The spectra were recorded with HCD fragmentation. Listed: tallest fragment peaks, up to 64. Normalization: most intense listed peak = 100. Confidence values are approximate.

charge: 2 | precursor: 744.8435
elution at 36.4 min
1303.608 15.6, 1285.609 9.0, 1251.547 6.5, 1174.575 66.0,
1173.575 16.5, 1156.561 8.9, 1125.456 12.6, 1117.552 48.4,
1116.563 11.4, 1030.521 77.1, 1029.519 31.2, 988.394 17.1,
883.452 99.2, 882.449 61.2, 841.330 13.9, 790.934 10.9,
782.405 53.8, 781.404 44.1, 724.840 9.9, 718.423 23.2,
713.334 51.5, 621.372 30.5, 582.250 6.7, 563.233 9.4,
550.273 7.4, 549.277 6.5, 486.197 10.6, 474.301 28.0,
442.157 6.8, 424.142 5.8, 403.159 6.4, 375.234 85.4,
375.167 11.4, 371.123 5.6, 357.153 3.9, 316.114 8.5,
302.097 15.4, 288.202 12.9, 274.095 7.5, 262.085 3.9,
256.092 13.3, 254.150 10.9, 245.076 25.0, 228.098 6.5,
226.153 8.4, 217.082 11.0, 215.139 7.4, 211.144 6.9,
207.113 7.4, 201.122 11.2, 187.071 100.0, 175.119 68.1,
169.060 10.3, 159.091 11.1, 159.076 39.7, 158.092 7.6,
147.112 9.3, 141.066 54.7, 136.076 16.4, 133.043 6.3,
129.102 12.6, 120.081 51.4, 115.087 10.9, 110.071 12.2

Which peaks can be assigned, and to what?
175.119 (y1) | 288.202 (y2) | 375.234 (y3) | 474.301 (y4) | 621.372 (y5) | 781.404 (y6) | 882.449 (y7) | 1029.519 (y8) | 1173.575 (y10) | 187.071 (b2) | 316.114 (b3) | 158.092 (y1-NH3) | 169.060 (b2-H2O) | 442.157 (b5-H2O) | 159.076 (a2) | 201.122 (int SI) | 217.082 (int DE-CO) | 245.076 (int DE) | 262.085 (int TC[+57.0215]) | 302.097 (int DEG) | 120.081 (F immonium) | 133.043 (C(cam) immonium)

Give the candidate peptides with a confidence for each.
ADEGSFTC[+57.0215]FVSIR - 99%

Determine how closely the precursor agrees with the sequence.
Since the calculated m/z is 744.8430, the error works out to +0.6 ppm.

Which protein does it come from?
CD276 antigen (CD276, Q5ZPR3), residues 115 to 127.